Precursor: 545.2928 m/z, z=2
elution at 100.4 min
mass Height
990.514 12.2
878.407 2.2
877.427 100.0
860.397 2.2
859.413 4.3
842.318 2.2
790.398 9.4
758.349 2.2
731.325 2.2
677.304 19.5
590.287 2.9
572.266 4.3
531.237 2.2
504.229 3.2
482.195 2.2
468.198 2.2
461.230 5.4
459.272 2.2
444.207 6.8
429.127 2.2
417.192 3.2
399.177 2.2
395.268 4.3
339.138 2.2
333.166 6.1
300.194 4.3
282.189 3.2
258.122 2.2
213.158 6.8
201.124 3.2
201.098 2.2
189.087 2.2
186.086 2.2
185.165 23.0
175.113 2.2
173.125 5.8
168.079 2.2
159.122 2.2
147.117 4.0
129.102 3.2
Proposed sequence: VISLSEQGEK [near certain]
Modified residues: none
Elemental formula: C46H80N12O18
Monoisotopic mass: 1088.5714 Da
Intensity explained: 77%
Bond coverage: 6 of 9
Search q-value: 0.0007
Measured neutral mass: 1088.571 Da
Fragment assignments: {"129.102": "y1-H2O", "185.165": "a2", "186.086": "internal QG", "201.124": "internal IS", "213.158": "b2", "300.194": "b3", "395.268": "b4-H2O", "444.207": "y4-NH3", "461.230": "y4", "572.266": "y5-H2O", "590.287": "y5", "677.304": "y6", "790.398": "y7", "859.413": "y8-H2O", "860.397": "y8-NH3", "877.427": "y8", "990.514": "y9"}

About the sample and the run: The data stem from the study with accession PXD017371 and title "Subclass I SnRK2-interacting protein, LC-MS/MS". Sample origin: Arabidopsis thaliana. Co-IP with anti-GFP MicroBeads, in-gel Trypsin/Lys-C digestion, GL-Tip SDB/GC desalting; nanoLC (C18 monolithic column) with TripleTOF 5600, top 20 data-dependent MS/MS. Sample details: material: seedlings, GFP immunoprecipitate; extract: anti-GFP co-immunoprecipitation. The enzyme used for digestion was trypsin. Source instrument: TripleTOF 5600.